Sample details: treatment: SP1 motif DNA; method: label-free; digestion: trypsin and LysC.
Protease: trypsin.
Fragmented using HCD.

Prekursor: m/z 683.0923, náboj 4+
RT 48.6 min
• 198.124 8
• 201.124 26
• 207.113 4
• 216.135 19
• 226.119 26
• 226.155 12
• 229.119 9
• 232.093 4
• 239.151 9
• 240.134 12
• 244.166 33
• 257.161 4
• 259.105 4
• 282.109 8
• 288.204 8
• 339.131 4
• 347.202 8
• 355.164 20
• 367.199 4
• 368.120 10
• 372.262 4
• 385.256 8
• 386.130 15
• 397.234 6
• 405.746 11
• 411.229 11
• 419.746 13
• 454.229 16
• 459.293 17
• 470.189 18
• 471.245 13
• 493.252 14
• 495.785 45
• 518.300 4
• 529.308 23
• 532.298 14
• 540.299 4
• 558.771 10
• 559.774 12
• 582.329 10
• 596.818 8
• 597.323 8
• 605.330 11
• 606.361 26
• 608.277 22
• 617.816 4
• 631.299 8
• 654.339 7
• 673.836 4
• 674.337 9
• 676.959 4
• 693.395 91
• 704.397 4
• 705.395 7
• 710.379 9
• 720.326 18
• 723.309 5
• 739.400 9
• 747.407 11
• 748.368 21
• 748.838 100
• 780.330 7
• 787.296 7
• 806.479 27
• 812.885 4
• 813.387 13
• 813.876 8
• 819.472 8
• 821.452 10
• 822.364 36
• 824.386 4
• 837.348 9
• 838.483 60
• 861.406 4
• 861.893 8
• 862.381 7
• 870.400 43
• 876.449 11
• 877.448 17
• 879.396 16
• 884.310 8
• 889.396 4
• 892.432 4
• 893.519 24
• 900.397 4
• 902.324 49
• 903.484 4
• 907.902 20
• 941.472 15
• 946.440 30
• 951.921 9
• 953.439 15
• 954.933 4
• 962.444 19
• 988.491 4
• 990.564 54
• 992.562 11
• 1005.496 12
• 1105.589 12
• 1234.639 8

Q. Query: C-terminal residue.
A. Lysine (K)

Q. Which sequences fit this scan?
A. {"KQKPQEVPQEN[Deamidated]GMEDPSISFSKPK": 0.98}

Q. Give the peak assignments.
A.
* 198.124 = internal PQ-CO
* 201.124 = internal SI
* 216.135 = internal SK
* 226.119 = internal PQ
* 226.155 = y2-H2O
* 229.119 = internal EV
* 239.151 = b2-H2O
* 240.134 = b2-NH3
* 244.166 = y2
* 257.161 = b2
* 347.202 = y6++
* 355.164 = internal PQE
* 372.262 = y3
* 385.256 = b3
* 411.229 = b7-NH3++
* 419.746 = b7++
* 454.229 = internal PQEV
* 459.293 = y4
* 470.189 = internal PQEN[Deamidated]
* 495.785 = y9++
* 532.298 = b9++
* 596.818 = b10++
* 597.323 = b10++ M+1
* 606.361 = y5
* 617.816 = y11++
* 631.299 = y17+++
* 654.339 = b11++
* 673.836 = b12-H2O++
* 674.337 = b12-NH3++
* 693.395 = y6
* 739.400 = b6
* 748.368 = b13++
* 806.479 = y7
* 812.885 = b14++
* 821.452 = b7-NH3
* 838.483 = b7
* 861.406 = b15-H2O++
* 861.893 = b15-NH3++
* 870.400 = b15++
* 889.396 = y16-NH3++
* 893.519 = y8
* 946.440 = y17++
* 953.439 = b17-H2O++
* 962.444 = b17++
* 990.564 = y9
* 1105.589 = y10
* 1234.639 = y11

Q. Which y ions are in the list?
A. y2, y3, y4, y5, y6, y7, y8, y9, y10, y11 and y17.

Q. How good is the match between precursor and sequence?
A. The mass error is +0.8 ppm, as the calculated m/z is 683.0917.

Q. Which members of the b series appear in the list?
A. b2, b3, b6, b7, b9, b10, b11, b13, b14, b15 and b17.

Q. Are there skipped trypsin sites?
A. Cleavage did not occur after K1; the total is 1.